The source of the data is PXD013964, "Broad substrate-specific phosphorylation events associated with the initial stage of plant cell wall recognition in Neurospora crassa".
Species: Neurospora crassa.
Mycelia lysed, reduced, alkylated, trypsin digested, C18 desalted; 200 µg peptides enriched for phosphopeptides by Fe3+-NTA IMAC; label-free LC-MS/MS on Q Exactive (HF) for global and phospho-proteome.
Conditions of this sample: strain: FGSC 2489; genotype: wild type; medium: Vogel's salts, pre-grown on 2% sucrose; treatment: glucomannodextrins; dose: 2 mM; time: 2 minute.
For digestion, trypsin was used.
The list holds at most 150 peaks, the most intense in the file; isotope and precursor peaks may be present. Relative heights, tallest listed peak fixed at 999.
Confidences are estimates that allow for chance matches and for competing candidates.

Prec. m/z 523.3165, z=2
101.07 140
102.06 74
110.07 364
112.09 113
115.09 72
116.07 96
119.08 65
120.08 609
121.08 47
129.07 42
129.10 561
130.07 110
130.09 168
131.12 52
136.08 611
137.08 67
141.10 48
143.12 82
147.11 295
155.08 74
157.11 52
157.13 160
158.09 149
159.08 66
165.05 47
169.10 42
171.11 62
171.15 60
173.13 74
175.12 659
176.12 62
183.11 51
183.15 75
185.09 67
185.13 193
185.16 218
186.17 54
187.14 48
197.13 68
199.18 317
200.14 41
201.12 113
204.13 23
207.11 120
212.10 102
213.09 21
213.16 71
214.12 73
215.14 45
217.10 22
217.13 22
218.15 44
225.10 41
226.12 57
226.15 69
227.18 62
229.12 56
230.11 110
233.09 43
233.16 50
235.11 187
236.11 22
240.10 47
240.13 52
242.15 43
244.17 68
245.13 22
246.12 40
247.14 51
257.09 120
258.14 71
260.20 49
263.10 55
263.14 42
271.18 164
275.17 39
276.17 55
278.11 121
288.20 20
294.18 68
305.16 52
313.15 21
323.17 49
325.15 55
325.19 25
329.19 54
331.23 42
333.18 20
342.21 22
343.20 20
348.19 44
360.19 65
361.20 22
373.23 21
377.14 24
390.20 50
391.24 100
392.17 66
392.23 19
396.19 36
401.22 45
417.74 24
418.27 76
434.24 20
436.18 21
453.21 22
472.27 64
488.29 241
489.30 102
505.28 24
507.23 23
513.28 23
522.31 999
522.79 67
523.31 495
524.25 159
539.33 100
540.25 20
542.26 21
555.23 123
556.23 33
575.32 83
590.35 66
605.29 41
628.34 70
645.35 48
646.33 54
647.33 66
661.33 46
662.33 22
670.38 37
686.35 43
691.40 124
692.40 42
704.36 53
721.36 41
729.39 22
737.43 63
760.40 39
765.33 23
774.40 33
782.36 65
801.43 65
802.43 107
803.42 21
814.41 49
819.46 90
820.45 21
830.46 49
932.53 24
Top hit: ILQTTASALK 0.99
Modified residues: none
Chemical formula: C46H84N12O15
Precursor error: +0.5 ppm
Bond coverage: 9 of 9
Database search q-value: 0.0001
Taxon: Neurospora crassa
Order taken from the database: none
Peak assignments:
101.07: immonium Q
129.10: y1-H2O
130.09: y1-NH3
147.11: y1
199.18: a2
227.18: b2
260.20: y2
331.23: y3
401.22: y8-H2O++
418.27: y4
472.27: y5-NH3
489.30: y5
523.31: parent++
590.35: y6
691.40: y7
692.40: y7 isotope
802.43: y8-NH3
819.46: y8
932.53: y9